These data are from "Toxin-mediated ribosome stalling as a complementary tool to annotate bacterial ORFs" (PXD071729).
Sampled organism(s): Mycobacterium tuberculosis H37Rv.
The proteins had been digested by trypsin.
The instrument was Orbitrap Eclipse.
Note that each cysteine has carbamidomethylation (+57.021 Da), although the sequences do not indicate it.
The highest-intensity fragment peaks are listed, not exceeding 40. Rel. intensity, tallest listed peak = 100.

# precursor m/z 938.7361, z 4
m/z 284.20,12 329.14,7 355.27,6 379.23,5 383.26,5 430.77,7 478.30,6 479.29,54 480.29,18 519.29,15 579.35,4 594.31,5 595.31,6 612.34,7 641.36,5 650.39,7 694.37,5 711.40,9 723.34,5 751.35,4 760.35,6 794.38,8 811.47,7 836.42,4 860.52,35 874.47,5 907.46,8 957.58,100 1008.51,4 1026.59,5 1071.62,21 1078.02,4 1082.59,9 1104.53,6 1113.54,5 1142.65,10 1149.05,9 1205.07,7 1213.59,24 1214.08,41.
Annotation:
y5	579.35
y6 +A	650.39
y8 +PL	860.52
y8++	430.77
y9 +P	957.58
y9++	479.29
y10 +N	1071.62
y11 +A	1142.65
b3 +IGL	284.20
b4 +V	383.26
b6 +ND	612.34
b7 +V	711.40
b8 +Y	874.47
b10 +DD	1104.53
b21++	1078.02
b22++ +A	1113.54
b23++ +A	1149.05
b24++ +E	1213.59
b6-NH3	595.31
b7-NH3	694.37
b24-NH3++	1205.07
a4	355.27
internal-VND	329.14
internal-PPLA	379.23
internal-PPLAV	478.30
internal-PPLAVY	641.36
b24++ iso1	1214.08
Suggested sequence: IGLVNDVYDDADQTLAAAHATAAEIAANPPLAVYGIK (probable, 90%)
Formula: C167H263N43O55; Precursor error: +1.3 ppm; Matched intensity: 80%; Taxon: Mycobacterium tuberculosis; Residues the ladder does not order: I1-L3, N5-D6, A11-T21, I25-A26, P30-L31, V33-K37